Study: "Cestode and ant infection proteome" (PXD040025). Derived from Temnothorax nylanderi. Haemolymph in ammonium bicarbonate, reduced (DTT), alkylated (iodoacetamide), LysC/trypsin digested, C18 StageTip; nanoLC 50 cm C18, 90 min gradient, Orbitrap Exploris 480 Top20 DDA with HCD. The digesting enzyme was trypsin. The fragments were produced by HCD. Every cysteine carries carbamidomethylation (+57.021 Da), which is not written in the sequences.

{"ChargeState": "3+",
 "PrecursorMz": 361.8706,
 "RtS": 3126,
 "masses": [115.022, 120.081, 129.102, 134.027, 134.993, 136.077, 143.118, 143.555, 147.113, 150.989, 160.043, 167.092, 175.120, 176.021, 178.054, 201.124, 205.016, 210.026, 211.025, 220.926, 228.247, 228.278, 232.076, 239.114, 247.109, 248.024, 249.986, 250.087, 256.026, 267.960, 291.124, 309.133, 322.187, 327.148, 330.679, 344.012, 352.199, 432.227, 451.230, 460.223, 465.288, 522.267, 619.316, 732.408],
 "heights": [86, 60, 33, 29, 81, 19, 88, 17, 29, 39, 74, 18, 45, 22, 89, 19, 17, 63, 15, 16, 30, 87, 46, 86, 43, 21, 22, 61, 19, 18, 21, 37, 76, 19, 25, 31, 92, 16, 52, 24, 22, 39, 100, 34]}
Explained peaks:
F immonium: 120.081
y1: 175.120
y2: 322.187
b3: 352.199
y3: 451.230
b4: 465.288
y4: 522.267
y5: 619.316
y6: 732.408
Possible identities:
#1 LTHLPAEFR [0.99]
PTMs: none | Molecular formula: C50H78N14O13 | Calculated monoisotopic mass: 1082.5873 Da | Precursor mass error: +2.5 ppm | Backbone bonds with an ion: 6 of 8 | Order taken from the database: L1-H3